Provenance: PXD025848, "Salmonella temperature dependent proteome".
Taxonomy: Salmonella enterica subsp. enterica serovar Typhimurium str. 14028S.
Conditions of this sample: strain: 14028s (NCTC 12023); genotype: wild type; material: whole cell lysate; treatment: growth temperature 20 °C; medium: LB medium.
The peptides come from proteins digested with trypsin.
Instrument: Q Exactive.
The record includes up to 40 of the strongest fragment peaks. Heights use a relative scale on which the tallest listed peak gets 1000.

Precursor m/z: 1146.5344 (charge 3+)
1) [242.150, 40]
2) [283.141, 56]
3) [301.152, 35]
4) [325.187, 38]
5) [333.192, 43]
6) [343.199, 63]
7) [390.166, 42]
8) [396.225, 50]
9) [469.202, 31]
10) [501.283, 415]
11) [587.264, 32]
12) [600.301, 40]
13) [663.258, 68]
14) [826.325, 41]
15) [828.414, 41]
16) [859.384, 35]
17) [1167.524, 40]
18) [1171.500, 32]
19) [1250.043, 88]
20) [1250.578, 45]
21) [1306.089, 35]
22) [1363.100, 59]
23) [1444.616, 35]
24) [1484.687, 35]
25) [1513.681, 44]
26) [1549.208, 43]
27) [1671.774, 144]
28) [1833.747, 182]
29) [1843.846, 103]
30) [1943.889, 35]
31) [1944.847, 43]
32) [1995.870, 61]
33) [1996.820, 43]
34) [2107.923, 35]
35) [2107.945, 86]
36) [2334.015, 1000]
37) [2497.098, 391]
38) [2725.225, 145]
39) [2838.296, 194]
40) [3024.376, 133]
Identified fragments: [(242.150, "b3"), (325.187, "b4-H2O"), (333.192, "y2"), (343.199, "b4"), (390.166, "int. YPE"), (396.225, "b5-H2O"), (501.283, "y4"), (600.301, "b7"), (663.258, "int. PEYTGN[Deamidated]"), (828.414, "b9"), (859.384, "y7"), (1167.524, "y20++"), (1363.100, "y23++"), (1671.774, "y14"), (1843.846, "y16"), (1944.847, "y17"), (2107.945, "y18"), (2334.015, "y20"), (2497.098, "y21"), (2725.225, "y23"), (2838.296, "y24"), (3024.376, "y26")]
Candidates:
1. GAITAGELDIYPEYTGN[Deamidated]GAFFFKDENDPAWK (90%)
Formula: C159H221N35O51
Cleavages seen: 15 of 30
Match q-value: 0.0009
Order taken from the database: G1-I3, G6-E7, P12-E13, G16-N17, G18-D24, E25-D27, P28-A29, W30-K31